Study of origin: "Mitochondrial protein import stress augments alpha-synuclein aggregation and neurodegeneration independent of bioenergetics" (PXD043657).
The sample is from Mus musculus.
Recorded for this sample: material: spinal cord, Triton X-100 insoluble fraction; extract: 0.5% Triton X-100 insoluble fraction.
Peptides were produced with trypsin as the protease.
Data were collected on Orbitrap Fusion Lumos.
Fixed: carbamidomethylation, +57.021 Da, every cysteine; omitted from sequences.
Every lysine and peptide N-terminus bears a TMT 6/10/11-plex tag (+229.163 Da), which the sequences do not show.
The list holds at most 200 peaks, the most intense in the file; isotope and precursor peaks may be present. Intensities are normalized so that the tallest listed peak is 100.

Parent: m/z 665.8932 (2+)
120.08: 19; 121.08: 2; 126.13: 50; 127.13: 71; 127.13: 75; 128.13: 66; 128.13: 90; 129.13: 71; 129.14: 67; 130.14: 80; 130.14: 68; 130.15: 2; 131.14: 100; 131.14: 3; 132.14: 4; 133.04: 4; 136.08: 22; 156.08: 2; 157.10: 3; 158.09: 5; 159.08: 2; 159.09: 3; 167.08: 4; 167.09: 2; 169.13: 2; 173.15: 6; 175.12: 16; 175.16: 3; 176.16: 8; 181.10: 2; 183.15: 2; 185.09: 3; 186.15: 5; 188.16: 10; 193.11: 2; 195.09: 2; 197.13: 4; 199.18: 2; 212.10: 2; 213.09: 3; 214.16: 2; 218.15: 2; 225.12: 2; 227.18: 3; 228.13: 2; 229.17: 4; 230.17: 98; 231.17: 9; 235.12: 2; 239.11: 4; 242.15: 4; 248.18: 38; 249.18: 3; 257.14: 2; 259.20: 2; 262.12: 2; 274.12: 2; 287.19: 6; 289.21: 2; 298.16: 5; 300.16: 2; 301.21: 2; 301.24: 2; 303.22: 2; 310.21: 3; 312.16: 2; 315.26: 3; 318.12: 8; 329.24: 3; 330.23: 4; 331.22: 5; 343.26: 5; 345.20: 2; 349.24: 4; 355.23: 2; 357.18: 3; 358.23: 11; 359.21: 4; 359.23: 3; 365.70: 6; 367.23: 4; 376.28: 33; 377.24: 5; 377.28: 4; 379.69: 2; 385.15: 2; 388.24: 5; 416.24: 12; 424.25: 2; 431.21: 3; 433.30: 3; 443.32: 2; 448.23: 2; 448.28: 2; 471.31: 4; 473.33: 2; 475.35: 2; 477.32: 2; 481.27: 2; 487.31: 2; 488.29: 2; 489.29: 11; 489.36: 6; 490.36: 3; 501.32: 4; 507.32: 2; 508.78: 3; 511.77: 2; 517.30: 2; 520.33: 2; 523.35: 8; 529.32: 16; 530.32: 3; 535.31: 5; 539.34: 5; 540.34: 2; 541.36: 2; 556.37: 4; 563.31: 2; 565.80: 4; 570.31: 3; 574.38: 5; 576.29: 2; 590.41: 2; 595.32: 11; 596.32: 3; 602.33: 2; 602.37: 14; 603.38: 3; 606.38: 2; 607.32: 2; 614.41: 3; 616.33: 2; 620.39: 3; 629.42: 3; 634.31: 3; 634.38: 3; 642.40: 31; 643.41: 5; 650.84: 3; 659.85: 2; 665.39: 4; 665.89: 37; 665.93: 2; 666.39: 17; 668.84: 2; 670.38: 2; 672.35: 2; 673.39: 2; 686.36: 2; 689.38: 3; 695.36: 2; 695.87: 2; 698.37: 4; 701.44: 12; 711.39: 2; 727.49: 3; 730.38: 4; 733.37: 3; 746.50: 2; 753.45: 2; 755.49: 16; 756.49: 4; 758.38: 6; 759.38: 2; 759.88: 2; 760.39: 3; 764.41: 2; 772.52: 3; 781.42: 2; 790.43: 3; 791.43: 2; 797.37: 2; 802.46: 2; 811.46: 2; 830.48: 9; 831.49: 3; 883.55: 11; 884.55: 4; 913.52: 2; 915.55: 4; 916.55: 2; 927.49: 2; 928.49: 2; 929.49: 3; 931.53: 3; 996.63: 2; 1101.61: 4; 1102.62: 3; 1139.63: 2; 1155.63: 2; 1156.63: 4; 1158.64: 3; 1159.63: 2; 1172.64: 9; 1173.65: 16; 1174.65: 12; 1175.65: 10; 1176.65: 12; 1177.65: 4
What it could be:
1. GELLLQLCR, secure, 99%
PTMs: only the fixed ones
From protein: N-alpha-acetyltransferase 15, NatA auxiliary subunit (Naa15, Q80UM3)
Species: Mus musculus
Neutral mass: 1329.772 Da
Order not shown by the fragments: none
Labelled peaks:
| m/z | ion |
|---|---|
| 175.12 | y1 |
| 448.23 | y3 |
| 576.29 | y4 |
| 689.38 | y5 |
| 802.46 | y6 |
| 915.55 | y7 |
| 287.19 | b1 |
| 416.24 | b2 |
| 529.32 | b3 |
| 642.40 | b4 |
| 755.49 | b5 |
| 883.55 | b6 |
| 996.63 | b7 |
| 158.09 | y1-NH3 |
| 318.12 | y2-NH3 |
| 431.21 | y3-NH3 |
| 672.35 | y5-NH3 |
| 1139.63 | b8-NH3 |
| 259.20 | a1 |
| 388.24 | a2 |
| 501.32 | a3 |
| 614.41 | a4 |
| 727.49 | a5 |
| 665.89 | p²⁺ |
| 355.23 | internal-LLQ |
| 133.04 | immonium C(cam) |
| 230.17 | whole tag |
| 126.13 | tag reporter |
| 127.13 | tag reporter |
| 127.13 | tag reporter |
| 128.13 | tag reporter |
| 128.13 | tag reporter |
| 129.13 | tag reporter |
| 129.14 | tag reporter |
| 130.14 | tag reporter |
| 130.14 | tag reporter |
| 130.15 | tag reporter |
| 131.14 | tag reporter |
| 131.14 | tag reporter |
| 132.14 | tag reporter 13C |
| 231.17 | whole tag 13C |
| 530.32 | b3 13C |
| 643.41 | b4 13C |
| 666.39 | p²⁺ 13C |
| 756.49 | b5 13C |
| 884.55 | b6 13C |
| 916.55 | y7 13C |